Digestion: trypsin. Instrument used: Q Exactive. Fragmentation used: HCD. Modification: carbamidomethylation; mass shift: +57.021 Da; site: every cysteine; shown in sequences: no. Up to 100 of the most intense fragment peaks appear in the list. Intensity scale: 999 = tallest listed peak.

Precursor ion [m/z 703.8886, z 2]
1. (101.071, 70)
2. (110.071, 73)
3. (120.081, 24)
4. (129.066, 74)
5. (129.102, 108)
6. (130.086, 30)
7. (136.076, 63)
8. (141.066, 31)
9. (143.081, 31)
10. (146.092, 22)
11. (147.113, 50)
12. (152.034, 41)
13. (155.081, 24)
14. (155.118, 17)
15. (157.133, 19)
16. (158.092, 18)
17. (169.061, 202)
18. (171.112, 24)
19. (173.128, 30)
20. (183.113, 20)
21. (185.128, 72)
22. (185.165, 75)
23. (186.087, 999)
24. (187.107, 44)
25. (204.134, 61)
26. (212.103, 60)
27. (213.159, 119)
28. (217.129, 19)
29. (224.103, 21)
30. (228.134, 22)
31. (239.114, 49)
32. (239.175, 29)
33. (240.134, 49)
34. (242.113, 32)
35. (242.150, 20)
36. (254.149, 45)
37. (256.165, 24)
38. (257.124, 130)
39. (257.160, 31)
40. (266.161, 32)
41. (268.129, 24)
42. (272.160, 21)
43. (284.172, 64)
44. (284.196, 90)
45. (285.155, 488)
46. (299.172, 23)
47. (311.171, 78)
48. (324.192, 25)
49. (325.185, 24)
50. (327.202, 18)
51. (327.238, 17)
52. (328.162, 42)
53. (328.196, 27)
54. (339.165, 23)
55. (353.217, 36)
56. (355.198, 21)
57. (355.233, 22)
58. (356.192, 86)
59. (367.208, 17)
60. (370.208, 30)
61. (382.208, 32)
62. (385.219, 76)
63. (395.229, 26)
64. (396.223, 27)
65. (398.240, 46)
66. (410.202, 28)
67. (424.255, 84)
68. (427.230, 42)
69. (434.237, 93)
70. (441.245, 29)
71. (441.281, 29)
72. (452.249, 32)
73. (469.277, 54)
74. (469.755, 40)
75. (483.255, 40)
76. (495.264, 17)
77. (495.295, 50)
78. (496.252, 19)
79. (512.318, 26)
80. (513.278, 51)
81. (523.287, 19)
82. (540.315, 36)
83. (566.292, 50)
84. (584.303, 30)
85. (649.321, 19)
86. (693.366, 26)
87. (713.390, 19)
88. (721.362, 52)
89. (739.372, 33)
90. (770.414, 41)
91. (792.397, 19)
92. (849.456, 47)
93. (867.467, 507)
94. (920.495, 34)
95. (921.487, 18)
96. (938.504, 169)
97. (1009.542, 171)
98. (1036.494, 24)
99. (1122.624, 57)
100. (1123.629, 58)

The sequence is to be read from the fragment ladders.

The 2+ precursor at m/z 703.8886 corresponds to a neutral mass of 1405.763 Da.

y ladder, read from the C-terminal end, beginning with water plus a proton (19.018):
y1 147.113: +128.095 = K
y2 284.172: +137.059 = H
y3 385.219: +101.047 = T
y4 513.278: +128.059 = Q
y6 713.390: +200.112 = tentatively L/I + S, or T + V, order unknown
y7 770.414: +57.024 = G
y8 867.467: +97.053 = P
y9 938.504: +71.037 = A
y10 1009.542: +71.038 = A
y11 1122.624: +113.082 = L/I
From the end of the y ladder to the whole peptide (MH+): 284.15 = tentatively F + H, or Q + R, order unknown

Series: b; read from: N-terminus; start: a proton (1.007):
b2 186.087: +185.080 = tentatively A + N, or G + Q, order unknown
b3 285.155: +99.068 = V
b4 398.240: +113.085 = L/I
b5 469.277: +71.037 = A
b6 540.315: +71.038 = A

So far the sequence reads [gap 185.080]VLAAPG[gap 200.112]QTHK, with masses in place of the unread parts. Each L may be isoleucine.

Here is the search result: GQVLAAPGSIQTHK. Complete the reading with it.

Gap 185.080 -> GQ (185.080)
Gap 200.112 -> SI (200.116)
Total: 1405.768 Da calculated, 1405.763 Da from the precursor.

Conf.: fairly high
Ion assignments:
immonium Q	101.07
immonium H	110.07
y1-H2O+	129.10
y1-NH3+	130.09
int AA	143.08
y1+	147.11
int PG	155.08
int LA-CO	157.13
a2+	158.09
b2-NH3+	169.06
int LA	185.13
int VL-CO	185.17
b2+	186.09
int VL	213.16
int PGS-H2O	224.10
int QV	228.13
int TH	239.11
int AAP	240.13
int PGS	242.11
int IQ	242.15
int LAA	256.17
a3+	257.16
y2-H2O+	266.16
b3-NH3+	268.13
y2+	284.17
int VLA	284.20
b3+	285.16
int LAAP	353.22
int PGSI	355.20
int VLAA	355.23
y3-H2O+	367.21
y3+	385.22
b4+	398.24
y8++	434.24
a5+	441.28
b5-NH3+	452.25
b5+	469.28
y9++	469.76
int PGSIQ	483.26
y4-H2O+	495.26
y4-NH3+	496.25
a6+	512.32
y4+	513.28
b6-NH3+	523.29
b6+	540.32
int PGSIQT	584.30
y6+	713.39
y7+	770.41
y8-H2O+	849.46
y8+	867.47
y9-H2O+	920.50
y9+	938.50
y10+	1009.54
y11+	1122.62
y11+ isotope	1123.63